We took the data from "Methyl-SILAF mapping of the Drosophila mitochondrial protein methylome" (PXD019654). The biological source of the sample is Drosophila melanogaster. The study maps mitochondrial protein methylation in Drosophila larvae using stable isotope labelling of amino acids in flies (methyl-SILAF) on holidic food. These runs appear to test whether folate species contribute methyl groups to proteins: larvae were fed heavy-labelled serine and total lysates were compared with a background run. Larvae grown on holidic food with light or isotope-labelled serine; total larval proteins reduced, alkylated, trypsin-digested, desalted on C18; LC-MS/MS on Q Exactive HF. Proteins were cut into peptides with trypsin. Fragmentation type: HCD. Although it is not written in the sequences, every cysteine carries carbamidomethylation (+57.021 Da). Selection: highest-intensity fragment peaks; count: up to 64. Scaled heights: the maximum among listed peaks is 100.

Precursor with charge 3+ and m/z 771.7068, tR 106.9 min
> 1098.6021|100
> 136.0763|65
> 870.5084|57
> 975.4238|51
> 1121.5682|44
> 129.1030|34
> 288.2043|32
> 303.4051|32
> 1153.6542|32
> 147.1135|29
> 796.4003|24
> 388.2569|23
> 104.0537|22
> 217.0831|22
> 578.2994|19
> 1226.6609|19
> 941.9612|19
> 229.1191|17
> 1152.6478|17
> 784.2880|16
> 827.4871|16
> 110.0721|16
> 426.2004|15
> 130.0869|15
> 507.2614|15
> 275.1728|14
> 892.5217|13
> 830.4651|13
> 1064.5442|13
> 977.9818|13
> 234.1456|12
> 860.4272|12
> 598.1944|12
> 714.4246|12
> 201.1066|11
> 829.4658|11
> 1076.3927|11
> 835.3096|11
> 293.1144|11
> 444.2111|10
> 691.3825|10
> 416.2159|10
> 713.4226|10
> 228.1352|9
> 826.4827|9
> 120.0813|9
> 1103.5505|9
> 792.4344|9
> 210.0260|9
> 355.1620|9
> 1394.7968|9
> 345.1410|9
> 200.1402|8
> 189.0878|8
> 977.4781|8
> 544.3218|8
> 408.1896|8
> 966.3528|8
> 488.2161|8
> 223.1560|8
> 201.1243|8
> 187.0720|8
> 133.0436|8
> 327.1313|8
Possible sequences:
* IDMAYQGFATGDIDRDAQAVR - 0.90
Modifications: none
Precursor error: +5.6 ppm
Bonds covered: 6 of 20
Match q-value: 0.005
Specificity: one end was not made by the enzyme
Stretches of unproven order: I1-D2, G7-D16, A17-R21
Annotation:
> 1098.6021|100 n/a
> 136.0763|65 immonium Y
> 870.5084|57 n/a
> 975.4238|51 n/a
> 1121.5682|44 n/a
> 129.1030|34 n/a
> 288.2043|32 n/a
> 303.4051|32 n/a
> 1153.6542|32 n/a
> 147.1135|29 n/a
> 796.4003|24 y15^2
> 388.2569|23 n/a
> 104.0537|22 immonium M
> 217.0831|22 n/a
> 578.2994|19 n/a
> 1226.6609|19 n/a
> 941.9612|19 y17^2
> 229.1191|17 b2
> 1152.6478|17 n/a
> 784.2880|16 n/a
> 827.4871|16 n/a
> 110.0721|16 n/a
> 426.2004|15 n/a
> 130.0869|15 n/a
> 507.2614|15 n/a
> 275.1728|14 n/a
> 892.5217|13 n/a
> 830.4651|13 n/a
> 1064.5442|13 n/a
> 977.9818|13 y18^2 isotope
> 234.1456|12 n/a
> 860.4272|12 y16^2
> 598.1944|12 n/a
> 714.4246|12 n/a
> 201.1066|11 n/a
> 829.4658|11 n/a
> 1076.3927|11 n/a
> 835.3096|11 n/a
> 293.1144|11 n/a
> 444.2111|10 n/a
> 691.3825|10 n/a
> 416.2159|10 n/a
> 713.4226|10 n/a
> 228.1352|9 n/a
> 826.4827|9 n/a
> 120.0813|9 immonium F
> 1103.5505|9 n/a
> 792.4344|9 n/a
> 210.0260|9 n/a
> 355.1620|9 n/a
> 1394.7968|9 n/a
> 345.1410|9 n/a
> 200.1402|8 n/a
> 189.0878|8 n/a
> 977.4781|8 y18^2
> 544.3218|8 y5
> 408.1896|8 n/a
> 966.3528|8 n/a
> 488.2161|8 n/a
> 223.1560|8 n/a
> 201.1243|8 a2
> 187.0720|8 n/a
> 133.0436|8 n/a
> 327.1313|8 n/a